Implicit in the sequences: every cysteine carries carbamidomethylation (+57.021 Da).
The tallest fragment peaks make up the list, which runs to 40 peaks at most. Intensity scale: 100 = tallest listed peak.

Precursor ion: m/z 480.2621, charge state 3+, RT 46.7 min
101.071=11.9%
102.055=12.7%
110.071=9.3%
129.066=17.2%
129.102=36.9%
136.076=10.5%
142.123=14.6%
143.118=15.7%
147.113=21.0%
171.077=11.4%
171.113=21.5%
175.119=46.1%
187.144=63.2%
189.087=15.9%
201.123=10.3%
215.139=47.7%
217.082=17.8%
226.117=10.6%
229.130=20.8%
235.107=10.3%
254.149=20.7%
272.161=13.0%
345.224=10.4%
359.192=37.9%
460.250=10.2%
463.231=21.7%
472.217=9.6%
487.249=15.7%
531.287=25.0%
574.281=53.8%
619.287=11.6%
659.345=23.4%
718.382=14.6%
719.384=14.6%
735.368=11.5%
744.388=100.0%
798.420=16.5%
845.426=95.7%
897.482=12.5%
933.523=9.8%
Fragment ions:
  175.12 y1 +R
  798.42 y7
  897.48 y8 +V
  129.07 b2 +AG
  101.07 a2
  110.07 immonium H
ID: AGATAAVVTTVGHQR (90%)
Modifications: none; Error: -3.0 ppm; Explained intensity: 12%; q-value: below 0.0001
Probable second peptide in the scan: ITGISGAPDK, 2+, precursor 479.76. Ions: y1 147.11, b2 215.14, b3 272.16, y3 359.19, y5 487.25, y6 574.28, y8 744.39

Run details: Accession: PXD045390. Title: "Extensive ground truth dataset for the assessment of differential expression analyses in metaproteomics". The sample was digested using trypsin. Acquired on Orbitrap Exploris 480 with HCD.